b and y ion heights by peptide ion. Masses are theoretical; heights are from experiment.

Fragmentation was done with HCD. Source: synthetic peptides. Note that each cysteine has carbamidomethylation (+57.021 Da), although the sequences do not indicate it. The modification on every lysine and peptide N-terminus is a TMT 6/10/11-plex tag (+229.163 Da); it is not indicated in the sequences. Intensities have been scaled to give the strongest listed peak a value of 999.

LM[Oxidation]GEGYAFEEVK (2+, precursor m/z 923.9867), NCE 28
```text
343.254 621 b1
376.276 999 y1
475.344 536 y2
490.290 195 b2
547.311 49 b3
604.387 341 y3
676.354 280 b4
733.429 231 y4
752.863 24 y11²⁺
880.498 268 y5
896.439 146 b6
951.535 256 y6
967.476 146 b7
1114.598 110 y7
1171.620 244 y8
1243.587 85 b9
1300.662 37 y9
1357.684 146 y10
1372.629 110 b10
1504.719 61 y11
```

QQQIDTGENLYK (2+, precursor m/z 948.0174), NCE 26
```text
358.229 410 b1
376.276 519 y1
486.287 200 b2
539.339 330 y2
614.346 320 b3
652.423 100 y3
727.430 320 b4
766.466 240 y4
842.457 999 b5
943.505 160 b6
952.530 180 y6
1000.526 50 b7
1053.578 899 y7
1129.569 210 b8
1168.605 400 y8
1243.612 120 b9
1281.689 160 y9
1356.696 260 b10
1409.747 130 y10
1519.759 290 b11
1537.806 280 y11
```

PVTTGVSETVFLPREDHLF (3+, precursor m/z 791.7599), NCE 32
```text
166.086 125 y1
279.170 125 y2
628.387 125 b4
685.408 375 b5
784.477 624 b6
871.509 250 b7
913.453 624 y7
979.525 999 b16²⁺
1000.551 250 b8
1026.537 125 y8
1048.055 624 b17²⁺
1101.599 250 b9
1173.605 500 y9
```

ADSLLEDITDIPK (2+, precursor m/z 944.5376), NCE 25
```text
301.207 50 b1
376.276 80 y1
416.234 270 b2
473.328 999 y2
503.266 40 b3
586.413 709 y3
616.350 110 b4
701.440 80 y4
729.434 120 b5
802.487 130 y5
858.477 140 b6
915.571 230 y6
973.504 290 b7
1030.598 100 y7
1086.588 130 b8
1159.641 90 y8
1187.636 40 b9
1272.725 60 y9
1302.663 509 b10
1385.809 20 y10
1415.747 360 b11
1472.841 90 y11
1587.868 20 y12
```

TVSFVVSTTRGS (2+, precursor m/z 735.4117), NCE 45
```text
106.050 30 y1
163.071 20 y2
319.172 130 y3
331.218 799 b1
420.220 120 y4
430.286 340 b2
517.318 709 b3
521.268 80 y5
608.300 130 y6
664.387 999 b4
707.368 100 y7
763.455 619 b5
806.437 80 y8
862.524 130 b6
949.556 40 b7
953.505 100 y9
1040.537 90 y10
1139.605 40 y11
```

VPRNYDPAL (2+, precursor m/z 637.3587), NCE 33
```text
300.192 40 y3
329.239 70 b1
348.721 10 b4²⁺
487.766 999 b6²⁺
536.293 20 b7²⁺
571.811 40 b8²⁺
945.479 40 y8
974.526 20 b6
```

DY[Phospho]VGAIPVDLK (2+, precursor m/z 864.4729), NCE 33
```text
345.197 170 b1
376.276 260 y1
489.360 809 y2
588.227 120 b2
604.387 140 y3
687.295 140 b3
703.455 20 y4
744.317 70 b4
800.508 999 y5
815.354 250 b5
913.592 80 y6
928.438 659 b6
984.629 30 y7
1041.651 90 y8
1124.559 30 b8
1140.719 30 y9
1239.586 140 b9
1352.670 10 b10
1383.749 20 y10
```